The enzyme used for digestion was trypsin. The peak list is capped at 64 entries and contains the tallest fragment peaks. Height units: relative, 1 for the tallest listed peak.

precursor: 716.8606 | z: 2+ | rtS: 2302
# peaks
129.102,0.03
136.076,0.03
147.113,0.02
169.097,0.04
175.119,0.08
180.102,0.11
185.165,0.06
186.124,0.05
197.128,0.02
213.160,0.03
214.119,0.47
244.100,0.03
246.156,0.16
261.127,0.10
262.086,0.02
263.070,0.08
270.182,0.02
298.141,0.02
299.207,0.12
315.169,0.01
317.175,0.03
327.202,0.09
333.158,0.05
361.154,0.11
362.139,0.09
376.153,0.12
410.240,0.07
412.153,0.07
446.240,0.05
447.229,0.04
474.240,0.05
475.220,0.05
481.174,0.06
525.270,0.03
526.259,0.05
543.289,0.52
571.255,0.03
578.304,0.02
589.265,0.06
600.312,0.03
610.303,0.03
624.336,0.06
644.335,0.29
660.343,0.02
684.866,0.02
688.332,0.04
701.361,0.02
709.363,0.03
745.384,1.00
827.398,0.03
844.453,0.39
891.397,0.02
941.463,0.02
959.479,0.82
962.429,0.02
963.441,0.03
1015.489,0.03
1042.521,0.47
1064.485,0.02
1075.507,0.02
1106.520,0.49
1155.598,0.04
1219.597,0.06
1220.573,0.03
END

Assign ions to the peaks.
169.097 internal PA
175.119 y(1)
185.165 internal VI-CO
186.124 a(3)
213.160 internal VI
214.119 b(3)
246.156 y(2)
261.127 internal IM(ox)
263.070 internal M(ox)D
270.182 internal GVI
298.141 internal PAE
299.207 a(4)
327.202 b(4)
362.139 internal M(ox)DV
376.153 internal IM(ox)D
410.240 b(5)-CH4SO
446.240 y(4)
474.240 b(5)
475.220 internal VIM(ox)D
525.270 b(6)-CH4SO
526.259 y(5)-NH3
543.289 y(5)
571.255 b(6)-H2O
578.304 y(11)-CH4SO 2+
589.265 b(6)
610.303 y(11) 2+
624.336 b(7)-CH4SO
644.335 y(6)
660.343 a(7)
688.332 b(7)
745.384 y(7)
844.453 y(8)
941.463 y(9)-H2O
959.479 y(9)
1042.521 y(10)-CH4SO
1106.520 y(10)
1155.598 y(11)-CH4SO
1219.597 y(11)

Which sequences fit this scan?
1. GGVIM(ox)DVTTPAEAR	99%

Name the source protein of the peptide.
pyridoxal 5'-phosphate synthase (glutamine hydrolyzing) (SMACR_04671, A0A8S8ZUG5), residues 22 to 35.

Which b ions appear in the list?
b3, b4, b5, b6 and b7.

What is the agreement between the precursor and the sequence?
Calc. m/z 716.8587, error +2.7 ppm.